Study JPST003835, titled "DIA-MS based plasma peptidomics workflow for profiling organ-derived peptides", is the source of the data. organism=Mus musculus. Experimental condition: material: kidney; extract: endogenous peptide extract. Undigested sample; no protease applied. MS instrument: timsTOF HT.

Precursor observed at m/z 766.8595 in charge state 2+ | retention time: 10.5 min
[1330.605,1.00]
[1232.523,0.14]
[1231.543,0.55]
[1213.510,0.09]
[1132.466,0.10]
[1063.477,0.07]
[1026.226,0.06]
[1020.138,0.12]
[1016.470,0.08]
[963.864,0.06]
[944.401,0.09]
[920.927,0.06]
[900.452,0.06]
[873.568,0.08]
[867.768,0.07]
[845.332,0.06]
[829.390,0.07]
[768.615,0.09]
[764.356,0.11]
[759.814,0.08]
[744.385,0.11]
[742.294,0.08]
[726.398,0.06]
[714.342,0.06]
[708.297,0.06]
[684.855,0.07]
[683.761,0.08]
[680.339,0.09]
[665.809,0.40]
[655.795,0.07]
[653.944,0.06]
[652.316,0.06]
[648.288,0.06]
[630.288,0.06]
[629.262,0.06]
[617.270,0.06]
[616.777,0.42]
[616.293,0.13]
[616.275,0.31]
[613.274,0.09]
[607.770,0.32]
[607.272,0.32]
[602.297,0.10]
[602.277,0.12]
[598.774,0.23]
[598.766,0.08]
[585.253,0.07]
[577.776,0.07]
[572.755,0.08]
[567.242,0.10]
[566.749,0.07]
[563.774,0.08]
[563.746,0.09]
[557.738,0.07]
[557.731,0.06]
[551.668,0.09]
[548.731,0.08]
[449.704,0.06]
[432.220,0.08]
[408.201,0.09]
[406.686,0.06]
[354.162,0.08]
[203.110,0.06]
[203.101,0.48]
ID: VSTVTTHSSDSEVPS
Assignment confidence: 0.90
Runners-up: none in contention
Modified residues: none | Chemical formula: C62H101N17O28 | Theoretical neutral mass: 1531.7002 Da | Precursor error: +2.8 ppm | Explained intensity: 49% | From protein: Clusterin (Clu, Q06890) | Protein positions: 385-399 | Taxon: Mus musculus | Precursor neutral mass: 1531.704 Da | Stretches of unproven order: V1-T6, H7-S9, D10-E12
Assigned peaks: y2 203.101 | b12-H2O^2 607.272 | b12-H2O^2 M+1 607.770 | b12^2 616.275 | b12^2 M+1 616.777 | b13^2 665.809 | b14^2 714.342 | b9 900.452 | y9 944.401 | b12-H2O 1213.510 | b12 1231.543 | b13 1330.605